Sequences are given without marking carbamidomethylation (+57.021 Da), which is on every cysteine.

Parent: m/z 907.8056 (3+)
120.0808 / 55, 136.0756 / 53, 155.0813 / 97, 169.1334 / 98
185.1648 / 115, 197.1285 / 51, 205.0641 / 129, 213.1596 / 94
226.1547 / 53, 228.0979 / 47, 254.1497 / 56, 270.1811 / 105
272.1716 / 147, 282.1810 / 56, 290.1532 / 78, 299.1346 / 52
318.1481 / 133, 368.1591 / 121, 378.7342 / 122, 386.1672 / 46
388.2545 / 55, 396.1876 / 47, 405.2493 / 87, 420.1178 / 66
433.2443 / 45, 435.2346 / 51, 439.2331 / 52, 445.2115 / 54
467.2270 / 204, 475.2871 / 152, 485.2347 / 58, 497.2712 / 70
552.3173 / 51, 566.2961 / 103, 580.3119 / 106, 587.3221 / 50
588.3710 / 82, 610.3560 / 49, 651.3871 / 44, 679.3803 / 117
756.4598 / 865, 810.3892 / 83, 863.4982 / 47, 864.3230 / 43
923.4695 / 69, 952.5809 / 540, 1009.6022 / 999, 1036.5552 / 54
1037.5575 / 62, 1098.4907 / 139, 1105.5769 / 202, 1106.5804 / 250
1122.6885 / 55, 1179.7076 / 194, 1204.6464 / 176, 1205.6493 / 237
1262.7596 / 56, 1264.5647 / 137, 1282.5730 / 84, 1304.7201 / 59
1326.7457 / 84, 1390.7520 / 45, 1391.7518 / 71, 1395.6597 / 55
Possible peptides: {"IVGYFVSGCDPSIM[Oxidation]GIGPVPAISGALK": "99%"}
Modifications: oxidation on M14 | Monoisotopic mass: 2720.3917 Da | Mass error: +1.2 ppm | Explained intensity: 71% | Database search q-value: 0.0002 | Source protein: 3-ketoacyl-CoA thiolase, mitochondrial (ACAA2, P42765) | Residues: 279-305 | Measured neutral mass: 2720.395 Da | Order taken from the database: I1-V2, S7-D10, P11-S12, P18-V19, P20-A21, G24-K27
Interpreted peaks: 120.0808: Imm-F; 136.0756: Imm-Y; 155.0813: GP internal; 169.1334: PV-CO internal; 185.1648: a2; 197.1285: PV internal; 205.0641: M[Oxidation]G internal; 213.1596: b2; 254.1497: GPV internal; 270.1811: b3; 282.1810: PAI internal; 318.1481: IM[Oxidation]G internal; 368.1591: GYF internal; 378.7342: y8^2; 388.2545: y4; 405.2493: a4; 420.1178: SGCD internal; 433.2443: b4; 445.2115: PSIM[Oxidation] internal; 467.2270: VGYF internal; 475.2871: y5; 497.2712: PAISGA internal; 552.3173: a5; 580.3119: b5; 588.3710: y6; 651.3871: a6; 679.3803: b6; 756.4598: y8; 952.5809: y10; 1009.6022: y11; 1098.4907: b10; 1122.6885: y12; 1179.7076: y13; 1264.5647: b12-H2O; 1282.5730: b12; 1326.7457: y14; 1395.6597: b13

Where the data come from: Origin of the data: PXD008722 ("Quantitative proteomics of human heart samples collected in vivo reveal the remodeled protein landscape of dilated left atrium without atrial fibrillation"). Derived from Homo sapiens. The sample: material: right atrium biopsy; clinical group: mitral valve regurgitation; fraction: 6. Enzyme used for proteolysis: trypsin. Measured on Q Exactive (HCD).